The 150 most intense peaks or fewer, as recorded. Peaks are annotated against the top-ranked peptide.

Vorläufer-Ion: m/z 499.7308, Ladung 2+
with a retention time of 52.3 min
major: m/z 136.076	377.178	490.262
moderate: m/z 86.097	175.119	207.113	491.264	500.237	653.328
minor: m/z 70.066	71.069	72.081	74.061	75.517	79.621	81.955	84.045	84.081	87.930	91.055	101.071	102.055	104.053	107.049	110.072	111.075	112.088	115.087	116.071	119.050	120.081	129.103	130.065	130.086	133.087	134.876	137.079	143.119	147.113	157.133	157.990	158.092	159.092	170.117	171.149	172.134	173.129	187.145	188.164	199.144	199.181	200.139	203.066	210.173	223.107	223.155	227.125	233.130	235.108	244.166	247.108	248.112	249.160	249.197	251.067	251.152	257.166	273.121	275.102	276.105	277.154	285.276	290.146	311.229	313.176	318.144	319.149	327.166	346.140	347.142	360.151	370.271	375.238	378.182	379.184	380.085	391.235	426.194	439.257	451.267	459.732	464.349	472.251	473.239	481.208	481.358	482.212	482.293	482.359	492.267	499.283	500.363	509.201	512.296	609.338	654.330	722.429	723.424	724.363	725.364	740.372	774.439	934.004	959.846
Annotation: y1 175.12; y2 290.15; y3 377.18; y4 490.26; y5 653.33; y5++ 327.17; y6 724.36; b2 275.10; b3 346.14; b4 509.20; y1-NH3 158.09; y2-NH3 273.12; y3-NH3 360.15; y4-H2O 472.25; y4-NH3 473.24; a1 84.05; a2 247.11; a3 318.14; a4 481.21; int(SD) 203.07; int(YA-CO) 207.11; int(YA) 235.11; int(YL-CO) 249.16; int(YL) 277.15; imm L/I 86.10; imm Q 101.07; imm R-NH3 112.09; imm Y 136.08; imm Y 13C 137.08; a2 13C 248.11; b2 13C 276.11; a3 13C 319.15; b3 13C 347.14; y3 13C 378.18; y3 13C2 379.18; a4 13C 482.21; y4 13C 491.26; y4 13C2 492.27; y5 13C 654.33; y6 13C 725.36
Proposed peptides:
* (pyro)-QYAYLSDR 90%
Mods: cyclisation to pyroglutamate on the N-terminus; Elemental formula: C45H63N11O15; Error: -3.5 ppm; Share of listed intensity explained: 72%; Bonds covered: 6 of 7; Taxon: Homo sapiens; Neutral mass: 997.447 Da

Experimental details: Taxonomy: Homo sapiens. Recorded for this sample: strain: U2OS; treatment: hydroxyurea; time: 2 h; extract: His10-SUMO-2 conjugate purification (denaturing). The sample was digested using trypsin. Which fragmentation method? HCD.